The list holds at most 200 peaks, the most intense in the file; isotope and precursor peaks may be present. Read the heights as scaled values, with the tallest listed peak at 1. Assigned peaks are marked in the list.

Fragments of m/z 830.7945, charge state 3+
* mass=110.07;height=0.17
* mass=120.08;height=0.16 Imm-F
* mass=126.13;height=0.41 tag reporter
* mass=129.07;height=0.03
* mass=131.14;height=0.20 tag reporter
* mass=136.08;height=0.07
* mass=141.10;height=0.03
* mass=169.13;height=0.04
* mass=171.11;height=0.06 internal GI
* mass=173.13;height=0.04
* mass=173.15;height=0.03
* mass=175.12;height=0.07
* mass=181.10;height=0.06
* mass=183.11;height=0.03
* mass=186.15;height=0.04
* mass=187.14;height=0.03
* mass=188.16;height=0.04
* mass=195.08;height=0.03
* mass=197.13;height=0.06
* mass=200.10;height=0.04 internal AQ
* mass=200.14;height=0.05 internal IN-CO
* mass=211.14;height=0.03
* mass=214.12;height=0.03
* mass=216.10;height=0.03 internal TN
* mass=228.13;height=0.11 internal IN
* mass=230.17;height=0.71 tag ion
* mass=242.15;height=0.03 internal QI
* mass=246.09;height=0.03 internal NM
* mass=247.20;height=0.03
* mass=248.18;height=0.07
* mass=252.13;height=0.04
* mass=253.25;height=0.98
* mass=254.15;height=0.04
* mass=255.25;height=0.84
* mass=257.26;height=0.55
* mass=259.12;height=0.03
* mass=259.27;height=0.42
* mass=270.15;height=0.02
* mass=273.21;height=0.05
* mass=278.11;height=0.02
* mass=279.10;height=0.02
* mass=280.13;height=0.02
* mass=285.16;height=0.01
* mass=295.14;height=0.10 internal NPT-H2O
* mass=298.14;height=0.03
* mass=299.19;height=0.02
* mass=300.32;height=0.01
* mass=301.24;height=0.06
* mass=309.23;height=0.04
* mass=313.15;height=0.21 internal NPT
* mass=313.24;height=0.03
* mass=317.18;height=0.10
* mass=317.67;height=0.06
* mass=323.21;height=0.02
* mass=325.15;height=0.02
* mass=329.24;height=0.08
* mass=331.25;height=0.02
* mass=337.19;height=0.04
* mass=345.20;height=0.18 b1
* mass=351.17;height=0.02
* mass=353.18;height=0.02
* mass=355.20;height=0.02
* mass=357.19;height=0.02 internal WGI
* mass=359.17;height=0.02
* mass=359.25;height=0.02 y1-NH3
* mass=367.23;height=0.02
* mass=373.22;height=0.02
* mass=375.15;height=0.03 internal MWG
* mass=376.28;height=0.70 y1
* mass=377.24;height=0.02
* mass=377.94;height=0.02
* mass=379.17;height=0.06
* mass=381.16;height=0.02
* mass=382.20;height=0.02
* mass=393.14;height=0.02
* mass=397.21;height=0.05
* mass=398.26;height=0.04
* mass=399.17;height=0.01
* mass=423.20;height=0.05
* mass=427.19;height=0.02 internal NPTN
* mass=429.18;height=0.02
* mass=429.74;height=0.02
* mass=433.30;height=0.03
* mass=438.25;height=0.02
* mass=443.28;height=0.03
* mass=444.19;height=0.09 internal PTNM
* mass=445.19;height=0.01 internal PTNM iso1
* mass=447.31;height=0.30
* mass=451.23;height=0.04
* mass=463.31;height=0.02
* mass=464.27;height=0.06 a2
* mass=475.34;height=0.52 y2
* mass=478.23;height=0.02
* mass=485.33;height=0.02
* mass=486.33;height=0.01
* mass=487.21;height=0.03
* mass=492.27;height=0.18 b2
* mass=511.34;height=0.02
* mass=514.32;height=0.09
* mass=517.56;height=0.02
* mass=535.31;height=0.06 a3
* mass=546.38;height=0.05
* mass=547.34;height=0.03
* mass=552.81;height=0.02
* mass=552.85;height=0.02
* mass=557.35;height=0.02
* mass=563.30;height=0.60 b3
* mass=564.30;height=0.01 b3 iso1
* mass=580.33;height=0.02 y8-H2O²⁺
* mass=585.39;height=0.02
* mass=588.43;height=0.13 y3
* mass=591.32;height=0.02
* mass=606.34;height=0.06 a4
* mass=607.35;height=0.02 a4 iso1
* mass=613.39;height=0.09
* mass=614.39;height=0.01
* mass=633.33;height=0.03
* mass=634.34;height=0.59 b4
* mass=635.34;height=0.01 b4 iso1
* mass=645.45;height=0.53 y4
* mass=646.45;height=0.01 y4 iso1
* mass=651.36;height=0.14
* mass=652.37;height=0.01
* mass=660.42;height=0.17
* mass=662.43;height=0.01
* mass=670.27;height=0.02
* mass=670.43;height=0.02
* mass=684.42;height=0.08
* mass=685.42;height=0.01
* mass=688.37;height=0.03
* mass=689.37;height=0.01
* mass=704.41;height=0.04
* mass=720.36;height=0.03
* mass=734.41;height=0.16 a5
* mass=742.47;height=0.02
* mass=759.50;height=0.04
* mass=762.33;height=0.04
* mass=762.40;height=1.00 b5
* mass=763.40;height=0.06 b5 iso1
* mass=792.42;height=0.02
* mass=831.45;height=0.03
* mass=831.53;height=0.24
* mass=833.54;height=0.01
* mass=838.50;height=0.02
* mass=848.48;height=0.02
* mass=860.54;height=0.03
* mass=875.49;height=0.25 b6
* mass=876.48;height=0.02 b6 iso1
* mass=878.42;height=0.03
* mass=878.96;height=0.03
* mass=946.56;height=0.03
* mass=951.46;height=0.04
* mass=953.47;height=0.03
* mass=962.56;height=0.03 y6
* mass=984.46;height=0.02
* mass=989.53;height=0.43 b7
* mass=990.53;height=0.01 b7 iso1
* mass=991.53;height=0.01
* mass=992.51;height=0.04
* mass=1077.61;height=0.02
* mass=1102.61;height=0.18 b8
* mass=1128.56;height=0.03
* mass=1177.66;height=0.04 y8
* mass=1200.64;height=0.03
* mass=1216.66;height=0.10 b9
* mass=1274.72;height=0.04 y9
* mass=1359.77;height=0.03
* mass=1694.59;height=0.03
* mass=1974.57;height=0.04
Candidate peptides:
1) (+229.16)-DFAAQINLNPTNMWGIVK(+229.16) (confidence 99%)
Chemical formula: C108[13C]8H182N26[15N]2O30S
Precursor error: +4.4 ppm
Share of listed intensity explained: 53%
Bond coverage: 15 of 17
From protein: Eukaryotic translation initiation factor 3 subunit D (KIW84_030647, A0A9D4XPX7)
Residues: 471-488
Taxon: Pisum sativum

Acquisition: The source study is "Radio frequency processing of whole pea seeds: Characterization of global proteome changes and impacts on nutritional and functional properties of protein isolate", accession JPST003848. organism=Lathyrus oleraceus subsp. oleraceus. Conditions of this sample: material: seed protein isolate. The peptides result from digestion with trypsin. Recorded on Q Exactive.